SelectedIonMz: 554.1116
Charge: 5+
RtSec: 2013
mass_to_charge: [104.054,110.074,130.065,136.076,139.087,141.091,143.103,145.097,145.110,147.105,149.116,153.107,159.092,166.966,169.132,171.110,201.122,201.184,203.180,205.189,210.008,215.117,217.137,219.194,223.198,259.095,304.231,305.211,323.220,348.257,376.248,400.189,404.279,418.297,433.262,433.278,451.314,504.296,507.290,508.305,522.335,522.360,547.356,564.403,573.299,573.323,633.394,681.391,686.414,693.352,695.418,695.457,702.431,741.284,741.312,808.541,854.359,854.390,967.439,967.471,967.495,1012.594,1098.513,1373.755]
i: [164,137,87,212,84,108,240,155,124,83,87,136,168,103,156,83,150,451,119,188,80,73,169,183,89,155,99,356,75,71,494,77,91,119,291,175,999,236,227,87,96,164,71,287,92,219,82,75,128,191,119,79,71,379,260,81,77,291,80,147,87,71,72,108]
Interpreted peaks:
* 104.054 = immonium M
* 305.211 = tag ion
* 348.257 = a1
* 376.248 = b1
* 400.189 = NER internal
* 451.314 = y1
* 507.290 = b2
* 522.360 = y2
* 693.352 = b4
Leading candidate: [iTRAQ8plex]-AMADINERPVIFALSNPTAK[iTRAQ8plex], 90%
Elemental formula: C109[13C]14H204N32[15N]2O35S
Theoretical neutral mass: 2765.5359 Da
Precursor error: -5.2 ppm
Intensity explained: 26%
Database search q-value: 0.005
Protein: Malic enzyme (ME2, A0ABI7XCF1)
Residues: 406-425
Precursor neutral mass: 2765.522 Da
Order not fixed by the main ion series: A3-D4, I5-T18

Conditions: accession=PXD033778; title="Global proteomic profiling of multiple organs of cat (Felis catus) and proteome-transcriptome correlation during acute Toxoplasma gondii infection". The sample was sourced from Felis catus. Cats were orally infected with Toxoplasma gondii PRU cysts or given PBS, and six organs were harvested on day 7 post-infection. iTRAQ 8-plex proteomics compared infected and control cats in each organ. Conditions of this sample: time: 7 days post-infection. Digestion: trypsin. Instrument = TripleTOF 5600.